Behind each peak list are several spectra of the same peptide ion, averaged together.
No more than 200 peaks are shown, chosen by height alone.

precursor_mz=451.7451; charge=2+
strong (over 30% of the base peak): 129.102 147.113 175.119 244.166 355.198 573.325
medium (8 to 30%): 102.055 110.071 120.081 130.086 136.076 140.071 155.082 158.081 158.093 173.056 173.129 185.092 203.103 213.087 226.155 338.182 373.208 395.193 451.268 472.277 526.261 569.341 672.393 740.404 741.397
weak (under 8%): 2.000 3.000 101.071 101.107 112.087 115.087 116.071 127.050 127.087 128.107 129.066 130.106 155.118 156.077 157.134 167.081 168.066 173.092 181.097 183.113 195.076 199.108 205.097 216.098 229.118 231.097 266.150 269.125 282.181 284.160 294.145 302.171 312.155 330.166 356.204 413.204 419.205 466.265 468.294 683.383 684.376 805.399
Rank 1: ETVTVEPK
Estimated confidence: firm, 99%
Intensity explained: 47%
Organism: Escherichia coli
Order not shown by the fragments: E1-T2
Peak annotations:
mz,ion
147.113,y1
244.166,y2
373.208,y3
472.277,y4
573.325,y5
672.393,y6
231.097,b2
330.166,b3
129.102,y1-H2O
130.086,y1-NH3
226.155,y2-H2O
355.198,y3-H2O
213.087,b2-H2O
312.155,b3-H2O
413.204,b4-H2O
102.055,a1
203.103,a2
302.171,a3
229.118,VE internal
101.107,Imm-K
130.106,y1-H2O M+1
356.204,y3-H2O M+1

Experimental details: The analysed material came from Escherichia coli. The fragments were produced by HCD.